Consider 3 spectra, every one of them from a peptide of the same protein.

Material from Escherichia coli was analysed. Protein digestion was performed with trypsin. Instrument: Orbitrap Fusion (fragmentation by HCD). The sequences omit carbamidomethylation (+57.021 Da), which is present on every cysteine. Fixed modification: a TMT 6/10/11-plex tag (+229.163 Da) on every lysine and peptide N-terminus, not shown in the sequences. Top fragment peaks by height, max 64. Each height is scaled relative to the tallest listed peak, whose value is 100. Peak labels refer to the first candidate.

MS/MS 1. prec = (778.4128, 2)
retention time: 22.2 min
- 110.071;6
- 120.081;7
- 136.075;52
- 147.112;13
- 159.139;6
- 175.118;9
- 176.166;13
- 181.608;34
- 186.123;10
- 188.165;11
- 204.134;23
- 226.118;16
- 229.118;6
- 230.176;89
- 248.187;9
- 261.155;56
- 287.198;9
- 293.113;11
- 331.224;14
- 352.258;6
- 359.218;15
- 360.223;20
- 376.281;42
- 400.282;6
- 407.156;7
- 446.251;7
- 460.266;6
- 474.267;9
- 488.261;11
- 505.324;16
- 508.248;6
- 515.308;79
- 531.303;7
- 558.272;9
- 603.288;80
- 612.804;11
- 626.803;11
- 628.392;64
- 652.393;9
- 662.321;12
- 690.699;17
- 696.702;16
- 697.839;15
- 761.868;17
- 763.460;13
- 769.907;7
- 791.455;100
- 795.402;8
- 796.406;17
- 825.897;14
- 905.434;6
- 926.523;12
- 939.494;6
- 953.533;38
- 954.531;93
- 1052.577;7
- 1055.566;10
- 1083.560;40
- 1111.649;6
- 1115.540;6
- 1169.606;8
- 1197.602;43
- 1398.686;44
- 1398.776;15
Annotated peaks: 376.281 y1 +K; 505.324 y2 +E; 652.393 y3 +F; 953.533 y6 +PGF; 1197.602 y8 +ED; 359.218 b1 +E; 488.261 b2 +E; 603.288 b3 +D; 331.224 a1; 460.266 a2; 769.907 prec-NH3^2+; 120.081 F immonium
Peptide: EEDPGFFEK
Conf.: very high, 99%
Alternative assignments: n/a

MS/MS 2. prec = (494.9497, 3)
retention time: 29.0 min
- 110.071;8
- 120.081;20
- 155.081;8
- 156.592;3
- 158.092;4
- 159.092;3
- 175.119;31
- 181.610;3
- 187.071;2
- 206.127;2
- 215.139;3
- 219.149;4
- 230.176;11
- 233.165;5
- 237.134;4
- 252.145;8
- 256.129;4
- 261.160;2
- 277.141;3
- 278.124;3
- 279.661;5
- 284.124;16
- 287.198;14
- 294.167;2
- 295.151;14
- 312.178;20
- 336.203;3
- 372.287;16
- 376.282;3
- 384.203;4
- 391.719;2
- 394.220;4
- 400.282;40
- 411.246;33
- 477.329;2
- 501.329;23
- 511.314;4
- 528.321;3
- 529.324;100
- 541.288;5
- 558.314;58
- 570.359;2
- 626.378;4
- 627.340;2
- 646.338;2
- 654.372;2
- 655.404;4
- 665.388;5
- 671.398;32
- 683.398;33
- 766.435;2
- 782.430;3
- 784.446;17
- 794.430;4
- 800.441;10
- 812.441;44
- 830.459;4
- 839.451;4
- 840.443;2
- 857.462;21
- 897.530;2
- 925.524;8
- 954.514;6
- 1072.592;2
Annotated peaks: 175.119 y1 +R; 312.178 y2 +H; 156.592 y2^2+; 411.246 y3 +V; 206.127 y3^2+; 558.314 y4 +F; 279.661 y4^2+; 671.398 y5 +L; 336.203 y5^2+; 800.441 y6 +E; 857.462 y7 +G; 954.514 y8 +P; 683.398 b5; 812.441 b6 +E; 925.524 b7 +L; 1072.592 b8 +F; 158.092 y1-NH3; 294.167 y2-H2O; 295.151 y2-NH3; 394.220 y3-NH3; 541.288 y4-NH3; 654.372 y5-NH3; 782.430 y6-H2O; 391.719 y6-H2O^2+; 839.451 y7-H2O; 840.443 y7-NH3; 665.388 b5-H2O; 794.430 b6-H2O; 897.530 a7; 155.081 internal PG; 187.071 internal GE; 233.165 internal LF-CO; 237.134 internal VH; 261.160 internal LF; 284.124 internal EPG; 384.203 internal FVH; 110.071 H immonium; 120.081 F immonium
Peptide: GLEPGELFVHR
Conf.: very high, 99%
Alternative assignments: n/a

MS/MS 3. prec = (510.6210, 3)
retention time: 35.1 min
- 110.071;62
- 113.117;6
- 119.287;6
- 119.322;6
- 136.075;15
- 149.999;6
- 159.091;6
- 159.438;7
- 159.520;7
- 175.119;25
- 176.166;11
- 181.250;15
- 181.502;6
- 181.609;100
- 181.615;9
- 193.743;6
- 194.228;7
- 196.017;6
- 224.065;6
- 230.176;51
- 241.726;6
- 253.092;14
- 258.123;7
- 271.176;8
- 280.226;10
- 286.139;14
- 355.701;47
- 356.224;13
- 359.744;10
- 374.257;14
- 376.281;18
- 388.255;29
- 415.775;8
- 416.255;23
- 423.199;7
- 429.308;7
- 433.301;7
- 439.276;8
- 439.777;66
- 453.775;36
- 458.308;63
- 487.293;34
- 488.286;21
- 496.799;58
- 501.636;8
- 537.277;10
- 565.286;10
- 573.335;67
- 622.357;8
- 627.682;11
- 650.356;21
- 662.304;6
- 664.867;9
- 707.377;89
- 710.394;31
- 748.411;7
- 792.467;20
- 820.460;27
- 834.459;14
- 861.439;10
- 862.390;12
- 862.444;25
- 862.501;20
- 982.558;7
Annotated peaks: 175.119 y1 +R; 458.308 y4 +GLL; 573.335 y5 +D; 710.394 y6 +H; 355.701 y6^2+; 416.255 b1 +W; 487.293 b2 +A; 650.356 b3 +Y; 707.377 b4 +G; 820.460 b5 +I; 565.286 b8^2+ +HDG; 271.176 y2-NH3; 862.501 y8-H2O; 388.255 a1; 622.357 a3; 792.467 a5; 253.092 internal HD; 286.139 internal DGL; 423.199 internal GIHD; 110.071 H immonium; 136.075 Y immonium; 159.091 W immonium
Peptide: WAYGIHDGLLR
Conf.: very high, 99%
Alternative assignments: n/a

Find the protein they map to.
Carbonic anhydrase 2 (can, P61517).

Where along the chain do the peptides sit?
EEDPGFFEK (20-28), GLEPGELFVHR (54-64), WAYGIHDGLLR (179-189).

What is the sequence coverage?
31 of 220 residues covered (14%).